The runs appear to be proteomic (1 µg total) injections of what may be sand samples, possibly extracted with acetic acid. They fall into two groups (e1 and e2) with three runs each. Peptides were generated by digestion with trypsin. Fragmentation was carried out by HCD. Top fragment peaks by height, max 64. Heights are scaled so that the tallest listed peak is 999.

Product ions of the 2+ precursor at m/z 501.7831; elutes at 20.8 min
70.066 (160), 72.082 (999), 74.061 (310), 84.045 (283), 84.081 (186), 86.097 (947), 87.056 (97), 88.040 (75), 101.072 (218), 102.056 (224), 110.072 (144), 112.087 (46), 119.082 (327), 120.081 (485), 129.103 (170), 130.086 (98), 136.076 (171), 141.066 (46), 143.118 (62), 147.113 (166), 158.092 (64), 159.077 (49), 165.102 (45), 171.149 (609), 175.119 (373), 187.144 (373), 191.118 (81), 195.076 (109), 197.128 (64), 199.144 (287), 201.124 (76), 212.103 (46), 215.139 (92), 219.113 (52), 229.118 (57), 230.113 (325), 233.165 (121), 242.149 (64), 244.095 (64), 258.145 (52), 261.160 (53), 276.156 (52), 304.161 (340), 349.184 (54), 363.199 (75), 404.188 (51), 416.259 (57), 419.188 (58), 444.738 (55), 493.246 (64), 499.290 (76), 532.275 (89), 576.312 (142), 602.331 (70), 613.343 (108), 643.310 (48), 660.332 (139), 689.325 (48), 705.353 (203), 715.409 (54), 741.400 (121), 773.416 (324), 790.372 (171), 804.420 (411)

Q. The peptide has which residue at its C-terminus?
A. Arginine (R).

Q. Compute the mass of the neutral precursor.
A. Computed: 1001.552 Da. Method: (m/z − 1.00728) × 2.

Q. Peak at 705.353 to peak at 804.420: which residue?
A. They sit 99.067 apart, and that matches valine (V) (residue mass 99.068).

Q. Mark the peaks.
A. 175.12 (y1); 349.18 (y3); 576.31 (y5); 705.35 (y6); 804.42 (y7); 199.14 (b2); 158.09 (y1-NH3); 171.15 (a2); 72.08 (V immonium); 84.05 (E-H2O immonium); 86.10 (L/I immonium); 87.06 (N immonium); 102.06 (E immonium); 112.09 (R-NH3 immonium)

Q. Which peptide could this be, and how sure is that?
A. VVVENLSSR 99%
Probable co-eluting peptide: TQLQLDER [z=2] - 230.11 (b2); 304.16 (y2); 419.19 (y3); 532.28 (y4); 660.33 (y5); 773.42 (y6)